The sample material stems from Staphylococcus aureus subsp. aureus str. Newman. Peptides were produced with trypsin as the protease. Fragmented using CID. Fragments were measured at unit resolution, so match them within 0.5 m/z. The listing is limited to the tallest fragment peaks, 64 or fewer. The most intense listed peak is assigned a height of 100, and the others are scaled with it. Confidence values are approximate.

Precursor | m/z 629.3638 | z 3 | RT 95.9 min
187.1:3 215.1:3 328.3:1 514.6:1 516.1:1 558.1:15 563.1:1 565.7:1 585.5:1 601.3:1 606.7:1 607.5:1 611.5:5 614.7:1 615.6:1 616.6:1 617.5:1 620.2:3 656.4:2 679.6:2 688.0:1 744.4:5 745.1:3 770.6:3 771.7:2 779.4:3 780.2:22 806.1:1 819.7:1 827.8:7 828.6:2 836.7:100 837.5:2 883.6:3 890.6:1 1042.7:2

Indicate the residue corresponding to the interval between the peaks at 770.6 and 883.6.
The interval measures 113.0 and matches leucine or isoleucine (L/I), residue mass 113.1.

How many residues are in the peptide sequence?
The peptide has 16 residues.

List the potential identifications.
  TIIALQHLLLNYNHSK[Label:13C(6)15N(2)] (99%)

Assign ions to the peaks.
a2: 187.1
b2: 215.1
y14^3: 558.1
y12^2: 744.4
y6: 770.6
y13^2: 780.2
y14^2: 836.7
y7: 883.6
b8: 890.6

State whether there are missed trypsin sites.
None.

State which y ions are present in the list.
y6, y7, y12, y13 and y14.

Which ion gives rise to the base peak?
The identity of the m/z 836.7 peak is y14^2: the last 14 residues (IALQHLLLNYNHSK), charge 2+.

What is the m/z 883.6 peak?
The ion y7 accounts for m/z 883.6: the last 7 residues (LNYNHSK), charge 1+.